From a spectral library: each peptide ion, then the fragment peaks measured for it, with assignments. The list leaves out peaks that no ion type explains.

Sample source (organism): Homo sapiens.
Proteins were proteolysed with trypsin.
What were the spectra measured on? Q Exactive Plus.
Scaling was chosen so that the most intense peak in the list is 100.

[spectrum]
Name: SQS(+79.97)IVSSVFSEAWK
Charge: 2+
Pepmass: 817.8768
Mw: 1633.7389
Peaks
(1040.500, 100) = y9;(285.118, 64) = b3-H3PO4;(398.202, 51) = b4-H3PO4;(216.097, 38) = b2;(1139.572, 37) = y10;
(767.380, 24) = y6;(333.192, 22) = y2;(620.305, 14) = y5;(404.227, 13) = y3;(199.071, 9) = b2-NH3;
(120.081, 7) = immonium F;(147.113, 6) = y1;(129.101, 5) = y1-H2O;(159.091, 5) = immonium W
Chance of being right: 0.98

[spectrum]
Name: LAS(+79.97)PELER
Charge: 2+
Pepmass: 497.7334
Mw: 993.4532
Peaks
(643.340, 100) = y5;(356.684, 77) = y6-H3PO4²⁺;(712.360, 59) = y6-H3PO4;(783.399, 58) = y7-H3PO4;(417.245, 53) = y3;
(322.174, 42) = y5²⁺;(546.287, 37) = y4;(175.119, 32) = y1;(157.134, 28) = a2;(392.202, 27) = y7-H3PO4²⁺;
(185.128, 26) = b2;(254.149, 18) = b3-H3PO4;(528.277, 9) = y4-H2O;(352.127, 8) = b3;(304.163, 5) = y2
Chance of being right: 0.99

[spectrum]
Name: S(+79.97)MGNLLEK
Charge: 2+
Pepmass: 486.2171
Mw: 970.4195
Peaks
(673.386, 100) = y6;(258.090, 69) = b3-H3PO4;(129.102, 28) = y1-H2O;(147.113, 26) = y1;(616.362, 24) = y5;
(276.156, 22) = y2;(130.085, 18) = y1-NH3;(285.155, 17) = int(GNL);(389.238, 15) = y3;(437.227, 13) = parent-H3PO4²⁺;
(228.134, 12) = int(NL);(804.427, 11) = y7;(201.068, 11) = b2-H3PO4;(502.323, 7) = y4;(341.218, 6) = int(NLL);
(200.139, 5) = int(NL-CO);(372.133, 5) = b4-H3PO4;(303.113, 3) = int(MGN);(243.135, 3) = int(LE)
Chance of being right: 0.99

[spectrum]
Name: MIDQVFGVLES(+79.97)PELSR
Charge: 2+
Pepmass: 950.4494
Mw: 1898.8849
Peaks
(1215.635, 100) = y11-H3PO4;(1068.568, 70) = y10-H3PO4;(601.328, 58) = y5;(912.475, 48) = y8-H3PO4;(217.137, 39) = a2;
(244.093, 29) = int(DQ);(799.395, 28) = y7-H3PO4;(245.131, 22) = b2;(670.352, 20) = y6-H3PO4;(343.160, 10) = int(DQV);
(262.150, 9) = y2;(488.216, 9) = b4;(360.157, 8) = b3;(587.286, 6) = b5;(559.288, 6) = a5;
(120.081, 5) = immonium F
Chance of being right: 0.99